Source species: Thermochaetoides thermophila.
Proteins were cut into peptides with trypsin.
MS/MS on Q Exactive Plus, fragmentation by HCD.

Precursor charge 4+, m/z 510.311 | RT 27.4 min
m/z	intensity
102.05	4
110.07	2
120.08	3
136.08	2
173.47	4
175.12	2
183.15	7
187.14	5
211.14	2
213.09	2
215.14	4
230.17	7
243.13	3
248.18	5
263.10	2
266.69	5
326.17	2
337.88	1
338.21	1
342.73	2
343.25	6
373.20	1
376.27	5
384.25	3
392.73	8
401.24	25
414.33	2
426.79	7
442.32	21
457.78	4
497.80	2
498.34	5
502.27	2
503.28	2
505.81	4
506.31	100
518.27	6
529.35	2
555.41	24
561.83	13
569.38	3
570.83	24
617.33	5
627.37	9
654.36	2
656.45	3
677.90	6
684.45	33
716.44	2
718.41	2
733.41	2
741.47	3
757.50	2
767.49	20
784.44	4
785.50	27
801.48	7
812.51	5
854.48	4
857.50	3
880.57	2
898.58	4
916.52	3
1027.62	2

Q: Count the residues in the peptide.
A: The peptide is 14 residues long.

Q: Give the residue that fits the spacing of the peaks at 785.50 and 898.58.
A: The spacing of 113.08 matches leucine or isoleucine (L/I), whose residue mass is 113.08.

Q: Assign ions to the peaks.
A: y1 +K(+229.16) (376.27); y2(2+) +R (266.69); y5 +PGD (801.48); y5(2+) (401.24); y6(2+) +L (457.78); y7(2+) +P (506.31); y7(3+) (337.88); y8(2+) +E (570.83); y9(2+) +L (627.37); y10(2+) +T (677.90); b1 +(+229.16)-L (343.25); b2 +V (442.32); b3 +L (555.41); b4 +E (684.45); b5 +T (785.50); b6 +L (898.58); b7 +E (1027.62); y5-NH3 (784.44); y5-NH3(2+) (392.73); y7-NH3(2+) (497.80); y8-H2O(2+) (561.83); y11-H2O(2+) (733.41); b5-H2O (767.49); b6-H2O (880.57); a2 (414.33); a4 (656.45); a5 (757.50); prec-H2O(4+) (505.81); internal PL-CO (183.15); internal TL-CO (187.14); internal PL (211.14); internal TL (215.14); internal LE (243.13); imm. E (102.05); intact tag (230.17); y7(3+)+i (338.21)

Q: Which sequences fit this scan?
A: {"(+229.16)-LVLETLEPLPGDRK(+229.16)": "firm, 99%"}

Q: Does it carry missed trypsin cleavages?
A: n = 1; after R13.